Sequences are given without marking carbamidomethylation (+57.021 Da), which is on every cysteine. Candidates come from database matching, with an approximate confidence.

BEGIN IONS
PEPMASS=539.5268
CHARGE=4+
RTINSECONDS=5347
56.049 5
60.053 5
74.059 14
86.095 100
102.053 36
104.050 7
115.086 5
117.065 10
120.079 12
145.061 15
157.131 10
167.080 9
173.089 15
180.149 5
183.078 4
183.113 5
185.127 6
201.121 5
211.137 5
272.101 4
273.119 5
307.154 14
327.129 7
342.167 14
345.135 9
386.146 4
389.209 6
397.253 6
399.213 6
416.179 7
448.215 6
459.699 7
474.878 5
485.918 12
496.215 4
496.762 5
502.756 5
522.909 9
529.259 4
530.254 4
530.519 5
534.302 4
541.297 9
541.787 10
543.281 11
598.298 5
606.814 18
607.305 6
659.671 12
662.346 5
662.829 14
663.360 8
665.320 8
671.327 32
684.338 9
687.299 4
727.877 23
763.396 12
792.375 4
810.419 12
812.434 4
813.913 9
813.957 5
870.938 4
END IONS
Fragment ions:
- L/I immonium, 86.095
- y11^2+, 671.327
- y12^2+, 727.877
- y10^2+, 606.814
- b2, 145.061
- y11-17^2+, 662.829
- y1^2+, 74.059
- y13^2+, 763.396
- y6, 810.419
- F immonium, 120.079
- a2, 117.065
- y14^2+, 813.913
- b4, 345.135
- y9^2+, 541.297
- y5, 663.360
- b5, 416.179
- b4-18, 327.129
- y3, 397.253
- AL internal, 185.127
- SL internal, 201.121
- y10-17^2+, 598.298
- y8-18^2+, 496.762
- SL-18 internal, 183.113
- b6, 529.259
Ranked matches: {"GSEAALTAIEMASLFEHHLK": "99%"}
Mods: none | Formula: C95H151N25O30S | Explained intensity: 53% | Bonds covered: 13 of 19 | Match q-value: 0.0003 | Source protein: 6,7-dimethyl-8-ribityllumazine synthase, chloroplastic (L484_013818, W9SAX0) | Residues: 622-641

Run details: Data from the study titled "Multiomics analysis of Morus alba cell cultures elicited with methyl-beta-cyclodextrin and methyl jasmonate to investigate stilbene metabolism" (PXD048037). Source species: Morus alba. Morus alba cell suspension cultures were elicited with methyl-beta-cyclodextrin plus methyl jasmonate to study stilbene biosynthesis. Elicited and control cultures were sampled over a time course, and label-free proteomics was run at 24, 48 and 72 hours alongside RNA-seq used to reannotate the genome. The sample: material: suspension culture cells; extract: total protein, phenol extraction, tryptic digest. Proteins were digested with trypsin. Setup: 6550 iFunnel Q-TOF LC/MS, CID.